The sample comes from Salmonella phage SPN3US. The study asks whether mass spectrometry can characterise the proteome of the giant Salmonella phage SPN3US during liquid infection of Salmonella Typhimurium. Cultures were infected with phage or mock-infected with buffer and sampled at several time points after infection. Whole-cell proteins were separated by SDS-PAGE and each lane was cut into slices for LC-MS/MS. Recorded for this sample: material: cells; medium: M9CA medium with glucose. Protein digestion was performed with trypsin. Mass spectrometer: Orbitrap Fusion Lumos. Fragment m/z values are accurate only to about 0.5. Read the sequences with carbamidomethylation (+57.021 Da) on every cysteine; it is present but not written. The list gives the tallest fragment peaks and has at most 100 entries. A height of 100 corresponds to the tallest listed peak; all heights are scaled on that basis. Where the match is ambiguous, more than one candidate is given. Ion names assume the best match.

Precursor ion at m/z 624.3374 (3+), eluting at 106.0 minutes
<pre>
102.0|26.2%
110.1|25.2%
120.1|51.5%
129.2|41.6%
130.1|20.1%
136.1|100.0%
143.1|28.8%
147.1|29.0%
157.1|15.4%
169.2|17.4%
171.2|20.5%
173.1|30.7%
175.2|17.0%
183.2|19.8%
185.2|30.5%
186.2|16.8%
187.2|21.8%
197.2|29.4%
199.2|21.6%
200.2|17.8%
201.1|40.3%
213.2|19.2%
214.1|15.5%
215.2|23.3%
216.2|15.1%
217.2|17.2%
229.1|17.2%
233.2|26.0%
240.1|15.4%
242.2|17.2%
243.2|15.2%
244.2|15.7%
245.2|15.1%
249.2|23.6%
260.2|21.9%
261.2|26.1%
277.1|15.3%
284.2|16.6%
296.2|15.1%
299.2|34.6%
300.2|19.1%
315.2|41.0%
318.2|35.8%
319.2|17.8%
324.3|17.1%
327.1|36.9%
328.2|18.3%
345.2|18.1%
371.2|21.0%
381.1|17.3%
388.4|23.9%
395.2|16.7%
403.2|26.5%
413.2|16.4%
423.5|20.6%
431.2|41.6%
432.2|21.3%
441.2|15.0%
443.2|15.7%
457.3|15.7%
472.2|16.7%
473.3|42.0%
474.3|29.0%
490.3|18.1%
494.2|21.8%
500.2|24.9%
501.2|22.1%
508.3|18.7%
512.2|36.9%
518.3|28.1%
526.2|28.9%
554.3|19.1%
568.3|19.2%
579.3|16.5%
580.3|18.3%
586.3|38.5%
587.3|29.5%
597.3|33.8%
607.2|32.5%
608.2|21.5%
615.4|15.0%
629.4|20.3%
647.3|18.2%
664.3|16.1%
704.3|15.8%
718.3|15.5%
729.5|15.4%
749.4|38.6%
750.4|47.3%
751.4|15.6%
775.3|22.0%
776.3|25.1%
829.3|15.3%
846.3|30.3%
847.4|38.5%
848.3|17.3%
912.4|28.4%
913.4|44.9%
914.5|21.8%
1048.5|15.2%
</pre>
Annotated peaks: 147.1 (y1), 260.2 (y2), 473.3 (y5), 586.3 (y6), 749.4 (y7), 912.4 (y8), 261.2 (b2), 318.2 (b3), 431.2 (b4), 518.3 (b5), 647.3 (b6), 775.3 (b7), 846.3 (b8), 129.2 (y1-H2O), 242.2 (y2-H2O), 500.2 (b5-H2O), 403.2 (a4), 490.3 (a5), 136.1 (immonium Y)
Peptide: (+26.02)-YAGLSEQALYYIGGVIK (confidence 0.80)
Precursor neutral mass: 1869.990 Da